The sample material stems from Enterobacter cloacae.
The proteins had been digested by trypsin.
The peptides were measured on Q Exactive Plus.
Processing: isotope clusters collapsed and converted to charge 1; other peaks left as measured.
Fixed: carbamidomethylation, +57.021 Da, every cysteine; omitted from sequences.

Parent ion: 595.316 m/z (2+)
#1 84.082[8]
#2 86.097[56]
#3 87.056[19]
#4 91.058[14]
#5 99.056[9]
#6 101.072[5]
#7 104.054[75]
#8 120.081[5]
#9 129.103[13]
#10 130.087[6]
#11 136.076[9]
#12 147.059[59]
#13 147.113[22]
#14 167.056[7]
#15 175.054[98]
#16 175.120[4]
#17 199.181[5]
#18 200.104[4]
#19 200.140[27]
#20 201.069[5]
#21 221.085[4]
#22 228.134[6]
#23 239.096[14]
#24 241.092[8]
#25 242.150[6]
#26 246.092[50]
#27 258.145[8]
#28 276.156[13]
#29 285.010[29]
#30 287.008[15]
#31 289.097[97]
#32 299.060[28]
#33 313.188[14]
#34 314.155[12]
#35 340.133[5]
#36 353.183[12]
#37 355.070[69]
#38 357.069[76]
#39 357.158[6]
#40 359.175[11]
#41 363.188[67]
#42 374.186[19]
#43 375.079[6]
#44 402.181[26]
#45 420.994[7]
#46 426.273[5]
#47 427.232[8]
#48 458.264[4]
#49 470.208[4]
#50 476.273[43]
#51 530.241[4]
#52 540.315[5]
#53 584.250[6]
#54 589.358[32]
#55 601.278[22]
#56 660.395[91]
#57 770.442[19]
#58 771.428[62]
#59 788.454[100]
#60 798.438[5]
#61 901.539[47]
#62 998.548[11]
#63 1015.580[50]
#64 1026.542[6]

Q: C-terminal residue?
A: Lysine, K.

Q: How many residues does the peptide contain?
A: 10 residues in total.

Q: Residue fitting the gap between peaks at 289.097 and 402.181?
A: Difference 113.084, in line with leucine or isoleucine (L/I) (residue mass 113.084).

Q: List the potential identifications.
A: [Carbamyl]-MNIQALLSEK
How sure: high, 90%

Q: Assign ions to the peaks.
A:
ion	m/z
y1	147.113
y2	276.156
y3	363.188
y4	476.273
y5	589.358
y6	660.395
y7	788.454
y8	901.539
y9	1015.580
b1	175.054
b2	289.097
b3	402.181
b4	530.241
b5	601.278
y1-H2O	129.103
y1-NH3	130.087
y2-H2O	258.145
y4-H2O	458.264
y7-H2O	770.442
y7-NH3	771.428
y9-NH3	998.548
b5-NH3	584.250
a1	147.059
a3	374.186
int. QA	200.104
int. NI-CO	200.140
int. NI	228.134
int. IQ	242.150
int. IQA	313.188
int. IQAL	426.273
int. NIQA	427.232
imm K-NH3	84.082
imm L/I	86.097
imm N	87.056
imm Q	101.072
imm M	104.054